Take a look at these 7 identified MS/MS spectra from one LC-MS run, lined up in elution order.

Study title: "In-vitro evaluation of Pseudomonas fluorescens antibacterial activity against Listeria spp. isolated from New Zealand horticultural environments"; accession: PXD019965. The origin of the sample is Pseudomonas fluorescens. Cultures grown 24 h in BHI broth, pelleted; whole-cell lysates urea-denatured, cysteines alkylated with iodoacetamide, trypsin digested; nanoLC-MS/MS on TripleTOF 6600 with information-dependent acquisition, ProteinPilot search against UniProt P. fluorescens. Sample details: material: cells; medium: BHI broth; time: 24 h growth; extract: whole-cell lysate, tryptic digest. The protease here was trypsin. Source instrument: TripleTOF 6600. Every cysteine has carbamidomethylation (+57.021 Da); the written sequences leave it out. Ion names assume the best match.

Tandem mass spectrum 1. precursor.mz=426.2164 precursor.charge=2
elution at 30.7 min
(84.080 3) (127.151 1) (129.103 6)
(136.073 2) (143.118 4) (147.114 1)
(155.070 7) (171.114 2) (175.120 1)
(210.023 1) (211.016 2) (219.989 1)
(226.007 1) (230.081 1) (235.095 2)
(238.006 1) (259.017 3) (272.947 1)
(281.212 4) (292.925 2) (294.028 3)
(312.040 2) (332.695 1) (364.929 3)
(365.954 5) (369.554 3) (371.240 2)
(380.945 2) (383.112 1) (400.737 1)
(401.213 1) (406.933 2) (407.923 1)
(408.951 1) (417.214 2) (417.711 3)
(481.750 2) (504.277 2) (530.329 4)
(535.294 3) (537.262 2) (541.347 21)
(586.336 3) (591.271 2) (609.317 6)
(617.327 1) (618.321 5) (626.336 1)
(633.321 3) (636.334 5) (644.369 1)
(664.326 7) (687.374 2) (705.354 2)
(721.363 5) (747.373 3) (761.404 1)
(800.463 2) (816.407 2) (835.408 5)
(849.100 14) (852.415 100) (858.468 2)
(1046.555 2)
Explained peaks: 147.114 y1 | 537.262 y4 | 636.334 y5 | 129.103 y1-H2O | 618.321 y5-H2O | 417.214 p-H2O 2+ | 417.711 p-NH3 2+ | 84.080 imm(K-NH3)
Shortlist:
  NTVQDFK (prob. 90%)
Modifications: none
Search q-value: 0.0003

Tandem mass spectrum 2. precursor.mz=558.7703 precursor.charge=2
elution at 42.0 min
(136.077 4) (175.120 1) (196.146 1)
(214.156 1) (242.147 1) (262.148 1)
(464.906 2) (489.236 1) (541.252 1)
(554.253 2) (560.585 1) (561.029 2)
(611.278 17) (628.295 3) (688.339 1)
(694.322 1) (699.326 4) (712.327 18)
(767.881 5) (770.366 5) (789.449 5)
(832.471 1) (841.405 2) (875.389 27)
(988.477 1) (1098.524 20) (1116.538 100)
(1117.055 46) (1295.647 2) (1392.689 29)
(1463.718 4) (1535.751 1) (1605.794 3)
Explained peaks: 175.120 y1 | 262.148 y2 | 554.253 y4 | 611.278 y5 | 712.327 y6 | 875.389 y7 | 988.477 y8 | 242.147 b2 | 694.322 y6-H2O | 489.236 b4-NH3 | 214.156 a2 | 1116.538 p | 136.077 imm(Y)
Shortlist:
  QLYTGYESR (prob. 99%)
Modifications: none
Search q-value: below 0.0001

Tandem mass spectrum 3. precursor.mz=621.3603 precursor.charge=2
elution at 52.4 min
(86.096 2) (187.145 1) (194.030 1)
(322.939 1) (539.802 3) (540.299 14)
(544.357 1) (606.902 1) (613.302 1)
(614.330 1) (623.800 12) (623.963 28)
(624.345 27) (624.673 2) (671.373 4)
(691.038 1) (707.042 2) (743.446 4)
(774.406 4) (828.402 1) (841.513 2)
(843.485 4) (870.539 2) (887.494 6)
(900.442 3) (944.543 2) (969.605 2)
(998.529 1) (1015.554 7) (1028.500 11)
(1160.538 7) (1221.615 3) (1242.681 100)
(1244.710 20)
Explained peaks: 544.357 y4 | 774.406 y6 | 887.494 y7 | 1015.554 y8 | 998.529 y8-NH3 | 86.096 imm(L/I)
Shortlist:
  ILQIDDQKIR (prob. 90%)
Modifications: none
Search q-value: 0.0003

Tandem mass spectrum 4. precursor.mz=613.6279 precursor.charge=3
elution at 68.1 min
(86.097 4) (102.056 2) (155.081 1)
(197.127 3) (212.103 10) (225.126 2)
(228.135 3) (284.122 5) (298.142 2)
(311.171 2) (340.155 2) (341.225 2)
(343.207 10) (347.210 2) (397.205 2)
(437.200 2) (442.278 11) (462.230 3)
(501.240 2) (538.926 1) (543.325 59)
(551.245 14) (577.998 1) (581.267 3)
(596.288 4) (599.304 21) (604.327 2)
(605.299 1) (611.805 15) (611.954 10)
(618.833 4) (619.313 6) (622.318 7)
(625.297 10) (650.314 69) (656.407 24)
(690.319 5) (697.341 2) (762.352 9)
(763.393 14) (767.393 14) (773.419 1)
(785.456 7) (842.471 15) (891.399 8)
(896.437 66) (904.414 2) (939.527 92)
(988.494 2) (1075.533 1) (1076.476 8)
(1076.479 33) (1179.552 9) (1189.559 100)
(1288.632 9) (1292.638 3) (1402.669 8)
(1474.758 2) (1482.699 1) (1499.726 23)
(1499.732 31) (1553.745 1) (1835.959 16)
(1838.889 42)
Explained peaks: 347.210 y3 | 462.230 y4 | 625.297 y5 | 762.352 y6 | 891.399 y7 | 1076.476 y9 | 1189.559 y10 | 1288.632 y11 | 1402.669 y12 | 1499.726 y13 | 538.926 y14 3+ | 225.126 b2 | 340.155 b3 | 437.200 b4 | 551.245 b5 | 650.314 b6 | 763.393 b7 | 1482.699 y13-NH3 | 197.127 a2 | 622.318 a6 | 311.171 int(PNV) | 86.097 imm(L/I) | 102.056 imm(E)
Shortlist:
  (pyro)-QLDPNVIGQEHYDTAR (prob. 99%)
Modifications: cyclisation to pyroglutamate on the N-terminus
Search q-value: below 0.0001

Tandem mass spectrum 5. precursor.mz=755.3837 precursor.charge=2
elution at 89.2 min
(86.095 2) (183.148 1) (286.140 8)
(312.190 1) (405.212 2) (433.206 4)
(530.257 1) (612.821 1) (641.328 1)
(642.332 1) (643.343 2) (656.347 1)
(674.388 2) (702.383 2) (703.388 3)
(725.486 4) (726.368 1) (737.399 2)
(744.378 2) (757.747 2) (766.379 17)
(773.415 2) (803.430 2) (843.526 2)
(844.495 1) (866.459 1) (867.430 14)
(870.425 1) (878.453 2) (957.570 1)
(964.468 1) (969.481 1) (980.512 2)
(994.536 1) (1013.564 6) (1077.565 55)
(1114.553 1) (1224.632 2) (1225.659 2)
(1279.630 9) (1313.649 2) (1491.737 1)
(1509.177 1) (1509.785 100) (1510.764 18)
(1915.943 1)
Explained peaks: 766.379 y6 | 867.430 y7 | 980.512 y8 | 1077.565 y9 | 1224.632 y10 | 612.821 y10 2+ | 286.140 b3 | 433.206 b4 | 530.257 b5 | 643.343 b6 | 702.383 y6-CH4SO | 803.430 y7-CH4SO | 1013.564 y9-CH4SO | 405.212 a4 | 312.190 int(PIT) | 86.095 imm(L/I)
Shortlist:
  VGEFPITPDFM(ox)LK (prob. 90%)
Modifications: oxidation on M11
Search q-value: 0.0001

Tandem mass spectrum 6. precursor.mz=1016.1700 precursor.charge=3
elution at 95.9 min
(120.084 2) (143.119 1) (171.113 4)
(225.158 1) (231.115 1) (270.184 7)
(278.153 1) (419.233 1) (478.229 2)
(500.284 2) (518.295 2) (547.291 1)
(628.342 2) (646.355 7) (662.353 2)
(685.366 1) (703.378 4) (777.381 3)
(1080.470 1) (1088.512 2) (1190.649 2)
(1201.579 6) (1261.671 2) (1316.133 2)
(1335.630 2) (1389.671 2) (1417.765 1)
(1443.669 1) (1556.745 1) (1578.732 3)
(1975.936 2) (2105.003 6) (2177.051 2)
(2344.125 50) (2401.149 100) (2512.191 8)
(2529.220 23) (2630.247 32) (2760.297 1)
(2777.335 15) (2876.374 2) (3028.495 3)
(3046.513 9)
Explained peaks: 278.153 y2 | 478.229 y4 | 662.353 y6 | 777.381 y7 | 1080.470 y10 | 1335.630 y12 | 1578.732 y15 | 1975.936 y20 | 2105.003 y21 | 1088.512 y22 2+ | 2344.125 y24 | 2401.149 y25 | 2529.220 y26 | 2630.247 y27 | 2777.335 y28 | 2876.374 y29 | 171.113 b2 | 270.184 b3 | 518.295 b5 | 646.355 b6 | 703.378 b7 | 2512.191 y26-NH3 | 2760.297 y28-NH3 | 500.284 b5-H2O | 628.342 b6-H2O | 685.366 b7-H2O | 143.119 a2 | 3046.513 p
Shortlist:
  VAVFTQGPAAEAALAAGADRVGMDDLAAEMK (prob. 99%)
Modifications: none
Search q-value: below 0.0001

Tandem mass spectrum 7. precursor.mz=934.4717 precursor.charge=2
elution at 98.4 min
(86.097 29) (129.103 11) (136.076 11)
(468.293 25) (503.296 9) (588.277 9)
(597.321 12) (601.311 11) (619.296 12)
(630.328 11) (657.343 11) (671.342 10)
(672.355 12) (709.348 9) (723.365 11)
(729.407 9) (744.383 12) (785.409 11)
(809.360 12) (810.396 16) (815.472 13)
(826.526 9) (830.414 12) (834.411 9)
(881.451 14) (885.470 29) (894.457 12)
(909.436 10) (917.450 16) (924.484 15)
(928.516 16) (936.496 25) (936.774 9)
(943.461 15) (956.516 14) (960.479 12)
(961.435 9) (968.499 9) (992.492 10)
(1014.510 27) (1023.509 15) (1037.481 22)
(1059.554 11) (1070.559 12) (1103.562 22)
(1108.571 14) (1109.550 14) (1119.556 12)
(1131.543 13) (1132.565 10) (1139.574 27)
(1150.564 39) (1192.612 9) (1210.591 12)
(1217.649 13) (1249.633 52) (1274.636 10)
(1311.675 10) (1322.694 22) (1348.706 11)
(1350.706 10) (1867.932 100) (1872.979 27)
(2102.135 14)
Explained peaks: 809.360 y7 | 1037.481 y9 | 1150.564 y10 | 1249.633 y11 | 1348.706 y12 | 619.296 b6 | 1059.554 b10 | 129.103 y1-H2O | 1132.565 y10-H2O | 1867.932 p | 86.097 imm(L/I)
Shortlist:
  VSDAFVVLEVSDTVEMK (prob. 90%)
Modifications: none
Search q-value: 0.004